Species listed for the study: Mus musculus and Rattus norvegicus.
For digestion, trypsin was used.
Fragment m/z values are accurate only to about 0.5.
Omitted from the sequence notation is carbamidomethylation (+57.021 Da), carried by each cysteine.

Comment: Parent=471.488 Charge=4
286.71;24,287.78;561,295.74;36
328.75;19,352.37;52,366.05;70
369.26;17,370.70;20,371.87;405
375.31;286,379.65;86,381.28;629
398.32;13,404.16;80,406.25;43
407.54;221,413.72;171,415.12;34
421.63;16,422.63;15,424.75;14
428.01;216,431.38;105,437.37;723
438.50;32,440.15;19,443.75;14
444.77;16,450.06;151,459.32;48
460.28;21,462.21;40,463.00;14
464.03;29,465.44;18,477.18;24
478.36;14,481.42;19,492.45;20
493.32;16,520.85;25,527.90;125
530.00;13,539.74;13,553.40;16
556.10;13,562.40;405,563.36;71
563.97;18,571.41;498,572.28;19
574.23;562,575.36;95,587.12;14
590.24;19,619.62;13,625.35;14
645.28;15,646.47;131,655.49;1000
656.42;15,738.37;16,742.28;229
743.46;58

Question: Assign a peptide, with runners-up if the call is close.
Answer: HETRPHPQASPAPAMQK
Confidence: 0.99

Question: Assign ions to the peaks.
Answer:
287.78,y_5++
371.87,y_7++
379.65,b_6++
381.28,b_10+++
406.25,y_3
413.72,b_11+++
415.12,y_8++
437.37,b_12+++
459.32,y_4-H2O
477.18,y_4
492.45,b_8++
527.90,b_9++
562.40,b_10-H2O++
571.41,b_10++
574.23,y_5
575.36,y_5 M+1
646.47,b_12-H2O++
655.49,b_12++
742.28,y_7
743.46,y_7 M+1

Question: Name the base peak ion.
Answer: m/z 655.49 = b_12++; the first 12 residues (HETRPHPQASPA), charge 2+.